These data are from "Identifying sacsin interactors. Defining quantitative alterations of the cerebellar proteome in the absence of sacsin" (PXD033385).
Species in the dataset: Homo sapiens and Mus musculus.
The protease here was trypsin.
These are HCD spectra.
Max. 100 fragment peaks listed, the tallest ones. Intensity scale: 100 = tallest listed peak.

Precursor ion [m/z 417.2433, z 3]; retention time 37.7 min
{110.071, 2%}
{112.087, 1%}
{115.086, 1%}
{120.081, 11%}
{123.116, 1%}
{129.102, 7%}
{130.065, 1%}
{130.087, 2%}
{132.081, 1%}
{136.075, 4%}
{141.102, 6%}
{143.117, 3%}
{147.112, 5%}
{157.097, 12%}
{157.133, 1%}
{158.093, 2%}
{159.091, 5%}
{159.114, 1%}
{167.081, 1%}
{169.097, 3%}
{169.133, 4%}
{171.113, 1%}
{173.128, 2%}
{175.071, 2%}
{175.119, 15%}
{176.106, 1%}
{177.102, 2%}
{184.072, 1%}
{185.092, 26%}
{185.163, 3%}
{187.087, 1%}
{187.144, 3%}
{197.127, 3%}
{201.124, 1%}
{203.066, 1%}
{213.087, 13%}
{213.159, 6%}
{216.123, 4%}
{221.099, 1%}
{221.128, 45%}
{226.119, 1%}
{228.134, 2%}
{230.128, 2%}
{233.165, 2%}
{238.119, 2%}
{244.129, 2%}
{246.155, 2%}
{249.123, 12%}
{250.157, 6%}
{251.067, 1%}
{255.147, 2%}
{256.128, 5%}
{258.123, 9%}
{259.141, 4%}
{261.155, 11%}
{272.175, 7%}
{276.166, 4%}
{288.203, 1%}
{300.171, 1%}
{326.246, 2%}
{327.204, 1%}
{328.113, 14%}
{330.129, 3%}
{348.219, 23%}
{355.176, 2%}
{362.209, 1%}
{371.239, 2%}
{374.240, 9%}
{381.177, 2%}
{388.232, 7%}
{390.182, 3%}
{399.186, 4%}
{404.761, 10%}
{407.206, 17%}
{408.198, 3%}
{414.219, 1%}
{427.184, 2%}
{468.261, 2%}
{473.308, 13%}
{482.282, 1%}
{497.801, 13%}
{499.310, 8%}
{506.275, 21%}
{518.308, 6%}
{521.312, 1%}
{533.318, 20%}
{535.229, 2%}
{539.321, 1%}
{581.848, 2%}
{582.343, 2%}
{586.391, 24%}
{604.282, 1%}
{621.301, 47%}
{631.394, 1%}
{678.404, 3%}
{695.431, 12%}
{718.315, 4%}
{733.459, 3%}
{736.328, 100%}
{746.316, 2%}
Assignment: SPAWIPVPARR
Assignment confidence: 0.99
Modifications: none; Chemical formula: C58H92N18O13; Mass error: -0.8 ppm; Residues the ladder does not order: P6-V7, P8-R10
Fragment ions: Imm-R-NH3 = 112.087; a2 = 157.097; y1-NH3 = 158.093; Imm-W = 159.091; b2-H2O = 167.081; y1 = 175.119; b2 = 185.092; a3 = 228.134; b3-H2O = 238.119; y4++ = 250.157; b3 = 256.128; y6++ = 348.219; PAW internal = 355.176; y10+++ = 388.232; y7++ = 404.761; PAWI internal = 468.261; y4-NH3 = 482.282; y8++ = 497.801; y4 = 499.310; y9++ = 533.318; y10++ = 581.848; y6-NH3 = 678.404; y6 = 695.431